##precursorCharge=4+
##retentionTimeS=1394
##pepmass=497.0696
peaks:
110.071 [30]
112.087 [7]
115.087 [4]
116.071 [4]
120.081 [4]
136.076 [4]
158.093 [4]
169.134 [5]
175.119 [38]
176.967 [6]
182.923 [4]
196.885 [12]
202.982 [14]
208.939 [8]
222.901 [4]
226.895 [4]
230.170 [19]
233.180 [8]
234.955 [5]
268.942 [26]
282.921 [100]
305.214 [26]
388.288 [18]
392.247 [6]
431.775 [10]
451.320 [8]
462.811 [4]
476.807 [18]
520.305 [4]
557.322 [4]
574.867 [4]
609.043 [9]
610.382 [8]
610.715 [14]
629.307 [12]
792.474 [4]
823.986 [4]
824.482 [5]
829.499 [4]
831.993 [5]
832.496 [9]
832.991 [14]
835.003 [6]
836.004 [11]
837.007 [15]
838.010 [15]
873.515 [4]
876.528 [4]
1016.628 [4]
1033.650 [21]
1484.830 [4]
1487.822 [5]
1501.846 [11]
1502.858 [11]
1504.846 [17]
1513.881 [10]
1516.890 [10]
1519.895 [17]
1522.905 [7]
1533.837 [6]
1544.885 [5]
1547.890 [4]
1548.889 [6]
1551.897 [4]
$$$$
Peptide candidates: {"[TMTpro]-SQK[TMTpro]PVMVK[TMTpro]R": "highly likely, 90%"}
Share of listed intensity explained: 19%
Marked peaks: {"y1 +R": 175.119, "y6": 1033.650, "b1 +[TMTpro]-S": 392.247, "b2 +Q": 520.305, "b3²⁺ +K[TMTpro]": 476.807, "b5²⁺ +PV": 574.867, "y1-NH3": 158.093, "y6-NH3": 1016.628, "imm. R-NH3": 112.087, "whole tag": 305.214}

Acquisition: Sample organism: Homo sapiens. Recorded for this sample: strain: LNCaP; material: nuclear lysate. Proteins were cut into peptides with trypsin. Fragmentation was carried out by HCD, with Orbitrap Exploris 480 as the instrument.